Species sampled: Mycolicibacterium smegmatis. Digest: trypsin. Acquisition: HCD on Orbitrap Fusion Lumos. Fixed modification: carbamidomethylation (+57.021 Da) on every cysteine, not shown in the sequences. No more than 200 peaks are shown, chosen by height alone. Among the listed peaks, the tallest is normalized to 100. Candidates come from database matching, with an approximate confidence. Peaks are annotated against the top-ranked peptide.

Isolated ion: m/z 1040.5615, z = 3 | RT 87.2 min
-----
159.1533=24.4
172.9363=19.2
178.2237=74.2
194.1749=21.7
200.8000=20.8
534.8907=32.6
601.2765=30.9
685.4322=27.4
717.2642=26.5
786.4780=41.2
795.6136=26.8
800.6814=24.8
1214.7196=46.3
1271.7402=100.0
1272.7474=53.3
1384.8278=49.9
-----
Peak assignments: 685.4322 [y(6)] | 786.4780 [y(7) +T] | 1214.7196 [y(11)] | 1271.7402 [y(12) +G] | 1384.8278 [y(13) +L] | 1272.7474 [y(12) isotope]
Peptide matches:
- RTETVDGFETTLGTNLLGPFALTNLLLGR - 0.60
Measured neutral mass: 3118.663 Da